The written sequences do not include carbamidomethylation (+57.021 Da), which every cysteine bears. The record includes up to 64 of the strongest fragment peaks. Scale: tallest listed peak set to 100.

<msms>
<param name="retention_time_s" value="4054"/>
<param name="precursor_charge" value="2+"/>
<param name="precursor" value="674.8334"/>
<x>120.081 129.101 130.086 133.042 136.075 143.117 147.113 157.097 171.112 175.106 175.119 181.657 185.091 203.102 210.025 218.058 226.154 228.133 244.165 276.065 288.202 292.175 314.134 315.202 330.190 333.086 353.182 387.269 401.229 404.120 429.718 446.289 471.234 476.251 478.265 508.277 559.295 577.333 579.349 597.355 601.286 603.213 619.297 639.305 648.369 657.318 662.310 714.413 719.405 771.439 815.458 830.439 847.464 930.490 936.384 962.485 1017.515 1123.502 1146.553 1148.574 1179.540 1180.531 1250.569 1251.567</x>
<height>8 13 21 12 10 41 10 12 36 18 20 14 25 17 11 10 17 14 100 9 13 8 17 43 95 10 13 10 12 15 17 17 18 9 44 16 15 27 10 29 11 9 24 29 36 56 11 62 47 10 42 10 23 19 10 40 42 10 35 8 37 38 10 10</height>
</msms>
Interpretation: TTESDTPTEVIR
ID confidence: near certain
Could also be: nothing close
Mods: none
Calculated monoisotopic mass: 1347.6518 Da
Mass error: +0.3 ppm
Cleavages seen: 8 of 11
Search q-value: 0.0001
Protein's organism: Mycobacterium tuberculosis
Measured neutral mass: 1347.652 Da
Peak labels: a(2) (175.11), y(1) (175.12), b(2)-H2O (185.09), b(2) (203.10), y(2) (288.20), b(3)-H2O (314.13), y(3) (387.27), y(6) (714.41), y(7) (815.46), y(8) (930.49), y(9) (1017.52), y(10) (1146.55)
Apparently also in the isolation window: VAGCDQAAVYAPK (2+, m/z 675.33): y(1) (147.11), b(2) (171.11), b(3) (228.13), y(2) (244.17), y(3) (315.20), y(4) (478.27), y(5) (577.33), y(6) (648.37), y(7) (719.41), y(8) (847.46), y(9) (962.49), y(11) (1179.54)

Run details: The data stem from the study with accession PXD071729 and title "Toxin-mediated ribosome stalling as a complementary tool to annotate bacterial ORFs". The specimen is from Mycobacterium tuberculosis H37Rv. The peptides result from digestion with trypsin. Acquisition was done on Orbitrap Eclipse.